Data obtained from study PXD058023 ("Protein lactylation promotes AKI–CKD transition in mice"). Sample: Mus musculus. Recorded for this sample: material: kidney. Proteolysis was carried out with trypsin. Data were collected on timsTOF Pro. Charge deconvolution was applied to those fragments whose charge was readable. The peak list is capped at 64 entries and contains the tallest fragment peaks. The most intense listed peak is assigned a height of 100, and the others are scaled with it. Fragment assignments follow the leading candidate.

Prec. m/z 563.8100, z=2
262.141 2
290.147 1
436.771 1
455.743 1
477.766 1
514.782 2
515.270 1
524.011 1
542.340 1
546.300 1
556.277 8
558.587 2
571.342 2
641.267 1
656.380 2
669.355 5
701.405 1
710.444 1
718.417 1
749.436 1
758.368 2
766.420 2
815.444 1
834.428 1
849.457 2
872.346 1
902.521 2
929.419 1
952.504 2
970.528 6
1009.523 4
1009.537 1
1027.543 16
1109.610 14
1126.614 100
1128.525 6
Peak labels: 1126.614 (precursor+), 1027.543 (y8+), 556.277 (y4+), 970.528 (y7+), 669.355 (y5+), 952.504 (y7-H2O+), 262.141 (y2+), 571.342 (b5+), 1009.537 (y8-H2O+), 718.417 (b6+)
What it could be:
* VGSK(hib)LFFDK: 90%
Modifications: hydroxyisobutyrylation on K4
Chemical formula: C54H83N11O15
Share of listed intensity explained: 72%
Backbone bonds with an ion: 6 of 8
Protein: Eukaryotic translation initiation factor 3 subunit D (Eif3d, O70194)
Species: Mus musculus
Measured neutral mass: 1125.605 Da